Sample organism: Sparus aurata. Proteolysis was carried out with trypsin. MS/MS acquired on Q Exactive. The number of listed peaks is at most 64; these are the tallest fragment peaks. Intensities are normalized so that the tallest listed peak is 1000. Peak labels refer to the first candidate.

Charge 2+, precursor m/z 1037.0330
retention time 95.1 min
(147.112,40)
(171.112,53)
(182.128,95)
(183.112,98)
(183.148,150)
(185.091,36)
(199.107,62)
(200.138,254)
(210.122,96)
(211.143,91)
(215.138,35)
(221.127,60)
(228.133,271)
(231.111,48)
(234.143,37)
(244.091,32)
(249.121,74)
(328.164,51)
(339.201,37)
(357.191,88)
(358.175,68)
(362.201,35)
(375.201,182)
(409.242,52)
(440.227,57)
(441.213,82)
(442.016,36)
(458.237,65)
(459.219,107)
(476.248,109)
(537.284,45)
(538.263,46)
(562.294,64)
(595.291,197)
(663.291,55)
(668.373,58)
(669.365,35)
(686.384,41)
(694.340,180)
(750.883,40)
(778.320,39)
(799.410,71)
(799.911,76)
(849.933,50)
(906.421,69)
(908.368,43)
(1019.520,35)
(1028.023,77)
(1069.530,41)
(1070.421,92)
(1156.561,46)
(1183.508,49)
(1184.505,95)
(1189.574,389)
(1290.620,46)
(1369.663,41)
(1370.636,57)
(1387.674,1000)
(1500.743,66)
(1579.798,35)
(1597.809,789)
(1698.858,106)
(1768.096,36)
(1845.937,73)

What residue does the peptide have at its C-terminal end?
Arginine, symbol R.

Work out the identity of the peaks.
internal TP-CO at 171.112 | internal PL-CO at 183.148 | internal PS at 185.091 | internal TP at 199.107 | a2 at 200.138 | b2-H2O at 210.122 | internal PL at 211.143 | internal FT-CO at 221.127 | b2 at 228.133 | internal FT-H2O at 231.111 | internal EN at 244.091 | internal FT at 249.121 | b3-H2O at 357.191 | b3-NH3 at 358.175 | b3 at 375.201 | internal TPLP at 409.242 | b4-H2O at 458.237 | b4-NH3 at 459.219 | b4 at 476.248 | y5 at 562.294 | y11++ at 595.291 | b6-H2O at 668.373 | b6 at 686.384 | y13++ at 694.340 | y14++ at 750.883 | y15++ at 799.410 | y15++ isotope at 799.911 | y16++ at 849.933 | y8 at 906.421 | precursor-H2O++ at 1028.023 | y11 at 1189.574 | y12 at 1290.620 | y13-H2O at 1369.663 | y13-NH3 at 1370.636 | y13 at 1387.674 | y15-H2O at 1579.798 | y15 at 1597.809 | y16 at 1698.858 | y17 at 1845.937

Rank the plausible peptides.
QVFTPLPTPSVNTENSVSR (prob. 0.99)

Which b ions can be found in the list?
b2, b3, b4 and b6.

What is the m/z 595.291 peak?
m/z 595.291 corresponds to y11++, i.e. the last 11 residues (PSVNTENSVSR), charge 2+.

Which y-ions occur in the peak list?
y5, y8, y11, y12, y13, y14, y15, y16 and y17.